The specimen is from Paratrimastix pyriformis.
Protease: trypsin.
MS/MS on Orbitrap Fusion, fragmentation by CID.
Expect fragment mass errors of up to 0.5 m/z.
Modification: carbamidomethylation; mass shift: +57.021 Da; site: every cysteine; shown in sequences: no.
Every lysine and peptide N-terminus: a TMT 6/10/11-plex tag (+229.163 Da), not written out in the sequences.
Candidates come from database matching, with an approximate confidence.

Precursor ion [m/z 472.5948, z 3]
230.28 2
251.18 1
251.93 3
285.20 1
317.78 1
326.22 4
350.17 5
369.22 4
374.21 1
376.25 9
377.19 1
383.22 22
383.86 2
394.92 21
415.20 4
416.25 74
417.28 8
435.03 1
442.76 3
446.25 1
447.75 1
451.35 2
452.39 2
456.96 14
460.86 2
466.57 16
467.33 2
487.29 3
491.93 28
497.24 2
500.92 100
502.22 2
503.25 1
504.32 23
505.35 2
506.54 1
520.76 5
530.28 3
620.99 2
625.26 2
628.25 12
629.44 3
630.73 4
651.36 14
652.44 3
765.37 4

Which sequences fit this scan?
{"ADPDHFQK": "firm"}

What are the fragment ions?
y_3^2 at 326.22, y_1 at 376.25, y_1 13C at 377.19, b_5^2 at 383.22, y_4^2 at 394.92, b_2 at 416.25, b_2 13C at 417.28, b_6^2 at 456.96, parent-H2O^3 at 466.57, y_2-NH3 at 487.29, y_6-H2O^2 at 491.93, y_6^2 at 500.92, y_2 at 504.32, y_2 13C at 505.35, b_7^2 at 520.76, b_4 at 628.25, b_4 13C at 629.44, y_3 at 651.36, y_3 13C at 652.44, b_5 at 765.37